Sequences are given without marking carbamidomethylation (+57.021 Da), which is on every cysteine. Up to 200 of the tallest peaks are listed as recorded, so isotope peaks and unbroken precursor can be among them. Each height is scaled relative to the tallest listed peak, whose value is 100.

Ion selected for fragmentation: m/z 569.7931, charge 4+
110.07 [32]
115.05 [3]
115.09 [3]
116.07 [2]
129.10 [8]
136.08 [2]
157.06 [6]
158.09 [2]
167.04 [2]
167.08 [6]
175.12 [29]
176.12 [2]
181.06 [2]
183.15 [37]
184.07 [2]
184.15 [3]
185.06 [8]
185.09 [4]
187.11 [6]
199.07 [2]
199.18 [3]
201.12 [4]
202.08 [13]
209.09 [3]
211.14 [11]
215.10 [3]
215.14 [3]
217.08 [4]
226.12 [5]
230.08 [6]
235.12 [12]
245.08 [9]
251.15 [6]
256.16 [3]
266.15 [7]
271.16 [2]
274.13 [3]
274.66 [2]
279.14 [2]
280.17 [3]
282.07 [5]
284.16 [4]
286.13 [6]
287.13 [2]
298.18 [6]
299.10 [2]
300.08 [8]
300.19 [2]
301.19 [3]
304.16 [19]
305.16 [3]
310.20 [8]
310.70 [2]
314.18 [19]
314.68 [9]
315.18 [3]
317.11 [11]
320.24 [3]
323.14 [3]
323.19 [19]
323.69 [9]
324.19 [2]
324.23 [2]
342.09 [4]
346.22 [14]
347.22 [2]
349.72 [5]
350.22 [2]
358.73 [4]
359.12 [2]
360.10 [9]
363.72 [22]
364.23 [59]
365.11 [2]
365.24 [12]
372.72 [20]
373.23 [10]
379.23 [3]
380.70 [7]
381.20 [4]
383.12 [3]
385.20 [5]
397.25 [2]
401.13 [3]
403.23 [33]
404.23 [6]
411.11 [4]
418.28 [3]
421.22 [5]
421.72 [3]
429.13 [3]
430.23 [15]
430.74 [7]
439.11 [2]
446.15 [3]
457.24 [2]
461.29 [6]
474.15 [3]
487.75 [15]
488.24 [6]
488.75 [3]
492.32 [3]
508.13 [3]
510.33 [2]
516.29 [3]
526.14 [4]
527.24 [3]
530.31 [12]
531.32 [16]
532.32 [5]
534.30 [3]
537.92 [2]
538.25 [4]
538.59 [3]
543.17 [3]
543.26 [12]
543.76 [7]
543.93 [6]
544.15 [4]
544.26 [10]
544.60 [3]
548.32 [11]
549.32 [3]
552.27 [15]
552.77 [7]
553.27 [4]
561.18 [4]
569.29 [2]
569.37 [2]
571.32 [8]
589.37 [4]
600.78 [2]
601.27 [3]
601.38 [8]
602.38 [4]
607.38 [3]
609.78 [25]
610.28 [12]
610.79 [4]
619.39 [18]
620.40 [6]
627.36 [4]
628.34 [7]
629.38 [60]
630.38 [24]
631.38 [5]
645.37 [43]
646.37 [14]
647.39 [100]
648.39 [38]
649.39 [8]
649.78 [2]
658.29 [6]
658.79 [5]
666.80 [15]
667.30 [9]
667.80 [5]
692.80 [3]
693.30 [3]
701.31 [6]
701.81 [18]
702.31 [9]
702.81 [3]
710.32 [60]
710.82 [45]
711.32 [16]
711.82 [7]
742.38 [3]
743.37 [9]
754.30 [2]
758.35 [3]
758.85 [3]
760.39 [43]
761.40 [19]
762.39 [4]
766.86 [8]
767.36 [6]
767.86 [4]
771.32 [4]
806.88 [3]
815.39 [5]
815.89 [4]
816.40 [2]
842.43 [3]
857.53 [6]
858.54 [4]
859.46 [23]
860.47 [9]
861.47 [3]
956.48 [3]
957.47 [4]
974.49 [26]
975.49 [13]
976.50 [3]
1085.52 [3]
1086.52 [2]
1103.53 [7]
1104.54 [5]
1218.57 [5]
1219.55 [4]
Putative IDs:
#1 LLHPSVPISNDEDVDNKVER (almost certain, 99%)
PTMs: none | Precursor mass error: -0.5 ppm | Share of listed intensity explained: 86% | Bond coverage: 17 of 19 | Species: Homo sapiens | Neutral mass: 2275.143 Da
Fragment annotation: 110.07 Imm-H | 158.09 y1-NH3 | 167.08 internal PS-H2O | 175.12 y1 | 176.12 y1 13C | 183.15 internal PI-CO | 184.07 internal SN-H2O | 184.15 internal PI-CO 13C | 185.09 internal PS | 187.11 internal SV | 199.18 a2 | 201.12 internal IS | 202.08 internal SN | 211.14 internal PI | 215.10 internal DV | 217.08 internal DE-CO | 230.08 internal ND | 235.12 internal HP | 245.08 internal DE | 251.15 internal LH | 266.15 internal PSV-H2O | 274.66 b5^2 | 280.17 internal PIS-H2O | 284.16 internal PSV | 298.18 internal PIS | 299.10 internal SND-H2O | 304.16 y2 | 305.16 y2 13C | 314.18 y5-H2O^2 | 314.68 y5-H2O^2 13C | 317.11 internal SND | 323.19 y5^2 | 323.69 y5^2 13C | 342.09 internal DED-H2O | 346.22 b3-H2O | 347.22 b3-H2O 13C | 359.12 internal NDE | 360.10 internal DED | 363.72 b7-H2O^2 | 364.23 b3 | 365.24 b3 13C | 372.72 b7^2 | 373.23 b7^2 13C | 380.70 y6^2 | 381.20 y6^2 13C | 397.25 internal SVPI | 403.23 y3 | 404.23 y3 13C | 421.22 internal HPSV | 430.23 y7^2 | 430.74 y7^2 13C | 446.15 internal SNDE | 457.24 internal VDNK | 461.29 b4 | 474.15 internal NDED | 487.75 y8^2 | 527.24 internal PISND | 530.31 b5-H2O | 531.32 y4 | 532.32 y4 13C | 543.26 y9-H2O^2 | 543.76 y9-H2O^2 13C | 543.93 y14^3 | 544.26 y14^3 13C | 544.60 y14^3 13C2 | 548.32 b5 | 549.32 b5 13C | 552.27 y9^2 | 552.77 y9^2 13C | 553.27 y9^2 13C2 | 600.78 y10-H2O^2 | 601.27 y10-NH3^2 | 609.78 y10^2 | 610.28 y10^2 13C | 610.79 y10^2 13C2 | 619.39 a6 | 620.40 a6 13C | 627.36 y5-H2O | 628.34 y5-NH3 | 629.38 b6-H2O | 630.38 b6-H2O 13C | 645.37 y5 | 646.37 y5 13C | 647.39 b6 | 648.39 b6 13C | 649.39 b6 13C2 | 658.29 y11-NH3^2 | 658.79 y11-NH3^2 13C | 666.80 y11^2 | 667.30 y11^2 13C | 667.80 y11^2 13C2 | 701.31 y12-H2O^2 | 701.81 y12-NH3^2 | 702.31 y12-NH3^2 13C | 702.81 y12-NH3^2 13C2 | 710.32 y12^2 | 710.82 y12^2 13C | 711.32 y12^2 13C2 | 711.82 y12^2 13C3 | 742.38 y6-H2O | 743.37 y6-NH3 | 758.35 y13-NH3^2 | 758.85 y13-NH3^2 13C | 760.39 y6 | 761.40 y6 13C | 762.39 y6 13C2 | 766.86 y13^2 | 767.36 y13^2 13C | 767.86 y13^2 13C2 | 806.88 y14-NH3^2 | 815.39 y14^2 | 815.89 y14^2 13C | 816.40 y14^2 13C2 | 842.43 y7-NH3 | 857.53 b8 | 858.54 b8 13C | 859.46 y7 | 860.47 y7 13C | 861.47 y7 13C2 | 956.48 y8-H2O | 957.47 y8-NH3 | 974.49 y8 | 975.49 y8 13C | 976.50 y8 13C2 | 1085.52 y9-H2O | 1086.52 y9-H2O 13C | 1103.53 y9 | 1104.54 y9 13C | 1218.57 y10

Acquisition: Taxonomy: Homo sapiens. Frag. method: HCD.